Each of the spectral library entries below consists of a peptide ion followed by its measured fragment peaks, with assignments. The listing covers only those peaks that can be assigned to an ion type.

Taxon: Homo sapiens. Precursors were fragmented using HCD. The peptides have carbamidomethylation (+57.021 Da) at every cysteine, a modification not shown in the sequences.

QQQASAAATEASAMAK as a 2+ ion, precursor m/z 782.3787
147.114/10 (y1), 239.115/21 (b2-18), 240.099/50 (b2-17), 257.126/33 (b2),
349.193/9 (y3), 368.159/68 (b3-17), 438.211/9 (b4-18), 439.197/56 (b4-17),
507.260/10 (y5), 578.300/17 (y6), 707.350/15 (y7), 773.373/92 (precursor-18^2),
773.875/100 (precursor-17^2), 808.394/27 (y8), 879.432/49 (y9), 950.469/54 (y10),
1021.504/35 (y11), 1108.536/77 (y12), 1179.579/44 (y13), 1307.637/25 (y14)
ID confidence: 99%

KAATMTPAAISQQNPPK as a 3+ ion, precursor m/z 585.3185
129.103/9 (y1-18), 147.114/7 (y1), 169.098/7 (PA internal), 216.099/10 (SQ internal),
240.136/10 (PAA internal), 243.110/4 (QN internal), 244.167/22 (y2), 323.210/7 (y3-18),
341.220/88 (y3), 342.182/7 (b7-18^2), 351.189/8 (b7^2), 353.221/4 (PAAI internal),
386.708/9 (b8^2), 399.711/7 (y7^2), 422.226/9 (b9^2), 438.237/8 (y4-17),
455.264/17 (y4), 456.258/7 (y8^2), 458.202/6 (SQQN internal), 503.269/8 (b5),
566.299/9 (y5-17), 575.816/5 (y11^2), 576.323/5 (a6), 583.324/18 (y5),
604.316/34 (b6), 694.357/12 (y6-17), 711.383/20 (y6), 754.396/6 (b8-18),
772.407/43 (b8), 781.390/12 (y7-17), 798.415/100 (y7), 825.432/10 (b9-18),
843.444/87 (b9), 911.500/21 (y8), 956.530/14 (b10), 982.539/13 (y9),
1053.577/5 (y10)
ID confidence: 99%